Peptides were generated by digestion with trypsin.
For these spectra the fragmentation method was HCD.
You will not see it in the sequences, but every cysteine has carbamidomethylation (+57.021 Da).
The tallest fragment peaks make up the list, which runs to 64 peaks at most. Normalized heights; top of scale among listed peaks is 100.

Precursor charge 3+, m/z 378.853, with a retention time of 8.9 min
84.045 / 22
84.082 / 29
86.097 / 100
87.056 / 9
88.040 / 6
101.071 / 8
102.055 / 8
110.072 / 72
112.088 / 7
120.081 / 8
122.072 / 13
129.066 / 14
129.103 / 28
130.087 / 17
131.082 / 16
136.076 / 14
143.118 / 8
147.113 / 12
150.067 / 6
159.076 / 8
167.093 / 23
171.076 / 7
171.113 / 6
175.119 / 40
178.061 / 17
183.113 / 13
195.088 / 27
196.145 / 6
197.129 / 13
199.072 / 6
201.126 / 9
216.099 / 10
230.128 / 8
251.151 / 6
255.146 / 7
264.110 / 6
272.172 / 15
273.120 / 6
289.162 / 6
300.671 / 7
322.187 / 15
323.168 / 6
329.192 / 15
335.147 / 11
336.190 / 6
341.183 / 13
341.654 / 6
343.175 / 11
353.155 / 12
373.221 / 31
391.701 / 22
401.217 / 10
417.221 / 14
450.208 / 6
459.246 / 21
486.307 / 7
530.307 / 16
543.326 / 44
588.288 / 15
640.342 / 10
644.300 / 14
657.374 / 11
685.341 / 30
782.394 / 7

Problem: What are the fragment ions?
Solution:
175.119: y1 +R
322.187: y2 +F
459.246: y3 +H
230.128: y3^2
588.288: y4 +E
685.341: y5 +P
343.175: y5^2
782.394: y6 +P
391.701: y6^2
195.088: b2 +GH
353.155: b4 +SA
450.208: b5 +P
264.110: b3-H2O
335.147: b4-H2O
167.093: a2
84.045: E-H2O immonium
102.055: E immonium
110.072: H immonium
112.088: R-NH3 immonium
120.081: F immonium

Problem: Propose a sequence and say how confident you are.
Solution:
- GHSAPPEHFR (confident)
Probably co-isolated: TNGITPR, charge 2, m/z 379.71; its peaks: b2 216.099, y2 272.172, b3 273.120, y3 373.221, y4 486.307, y5 543.326